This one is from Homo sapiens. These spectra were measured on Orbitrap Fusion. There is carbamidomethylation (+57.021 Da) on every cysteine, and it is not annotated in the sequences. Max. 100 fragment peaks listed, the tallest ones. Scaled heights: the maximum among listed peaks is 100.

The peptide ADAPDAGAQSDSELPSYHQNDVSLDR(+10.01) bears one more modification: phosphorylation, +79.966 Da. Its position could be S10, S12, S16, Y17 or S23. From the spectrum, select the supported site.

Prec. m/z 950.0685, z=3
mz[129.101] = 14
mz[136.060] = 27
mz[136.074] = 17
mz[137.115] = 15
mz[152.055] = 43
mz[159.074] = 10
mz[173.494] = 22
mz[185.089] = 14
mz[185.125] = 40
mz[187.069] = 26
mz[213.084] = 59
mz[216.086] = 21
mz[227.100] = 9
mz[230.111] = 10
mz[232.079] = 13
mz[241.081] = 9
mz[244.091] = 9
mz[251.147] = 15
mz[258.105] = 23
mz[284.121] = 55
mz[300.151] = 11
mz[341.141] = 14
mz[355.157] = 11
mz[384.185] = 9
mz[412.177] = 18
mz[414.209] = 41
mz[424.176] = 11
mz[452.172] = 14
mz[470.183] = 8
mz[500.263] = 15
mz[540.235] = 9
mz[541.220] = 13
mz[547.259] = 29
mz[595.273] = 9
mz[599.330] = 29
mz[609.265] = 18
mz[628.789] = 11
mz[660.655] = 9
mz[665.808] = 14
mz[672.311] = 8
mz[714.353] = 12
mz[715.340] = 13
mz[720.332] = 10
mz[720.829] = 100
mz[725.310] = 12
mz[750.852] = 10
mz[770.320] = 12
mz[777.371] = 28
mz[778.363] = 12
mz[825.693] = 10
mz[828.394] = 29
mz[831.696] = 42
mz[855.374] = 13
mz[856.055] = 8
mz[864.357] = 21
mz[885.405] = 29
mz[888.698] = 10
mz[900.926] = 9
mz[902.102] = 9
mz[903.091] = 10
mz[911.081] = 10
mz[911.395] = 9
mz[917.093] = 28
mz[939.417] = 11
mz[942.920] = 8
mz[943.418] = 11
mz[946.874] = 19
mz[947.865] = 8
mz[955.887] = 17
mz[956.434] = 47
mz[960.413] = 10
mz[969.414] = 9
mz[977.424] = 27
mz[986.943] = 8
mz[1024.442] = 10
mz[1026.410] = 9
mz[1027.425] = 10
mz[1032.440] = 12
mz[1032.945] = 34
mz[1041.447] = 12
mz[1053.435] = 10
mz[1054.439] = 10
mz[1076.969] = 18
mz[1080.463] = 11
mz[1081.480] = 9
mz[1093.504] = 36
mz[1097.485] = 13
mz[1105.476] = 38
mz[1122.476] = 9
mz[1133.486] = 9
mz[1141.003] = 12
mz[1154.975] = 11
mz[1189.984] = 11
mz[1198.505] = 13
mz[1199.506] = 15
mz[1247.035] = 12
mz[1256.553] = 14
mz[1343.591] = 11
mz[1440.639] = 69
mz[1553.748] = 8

With the modification at S10, the peptide reads ADAPDAGAQS(+79.97)DSELPSYHQNDVSLDR(+10.01). y15++ at 885.405 and y16++ at 942.920 will fit S10 but will not fit S12. S10 fits y12++ at 720.829, y15++ at 885.405 and y12 at 1440.639; the alternative, S16, fails to. Compatible with y12++ at 720.829, y15++ at 885.405 and y12 at 1440.639: S10. Not compatible: Y17.

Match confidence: very high
Peak labels: 185.125 y1 +R(+10.01), 300.151 y2 +D, 500.263 y4 +SL, 599.330 y5 +V, 714.353 y6 +D, 828.394 y7 +N, 1093.504 y9 +HQ, 547.259 y9++, 1256.553 y10 +Y, 628.789 y10++, 1343.591 y11 +S, 672.311 y11++, 1440.639 y12 +P, 720.829 y12++, 1553.748 y13 +L, 777.371 y13++, 885.405 y15++ +SE, 942.920 y16++ +D, 1026.410 y17++ +S(+79.97), 1189.984 y21++, 864.357 y23+++ +PD, 187.069 b2 +AD, 258.105 b3 +A, 355.157 b4 +P, 470.183 b5 +D, 541.220 b6 +A, 939.417 y8-NH3, 977.424 y17-H3PO4++, 1041.447 y18-H3PO4++, 1076.969 y19-H3PO4++, 1105.476 y20-H3PO4++, 1141.003 y21-H3PO4++, 1198.505 y22-H3PO4++, 1247.035 y23-H3PO4++, 452.172 b5-H2O, 159.074 a2, 230.111 a3, 185.089 int PS, 213.084 int PD, 244.091 int DAG, 284.121 int DAP, 341.141 int PDAG, 412.177 int PDAGA, 540.235 int PDAGAQ, 136.074 imm Y, 943.418 y16++ 13C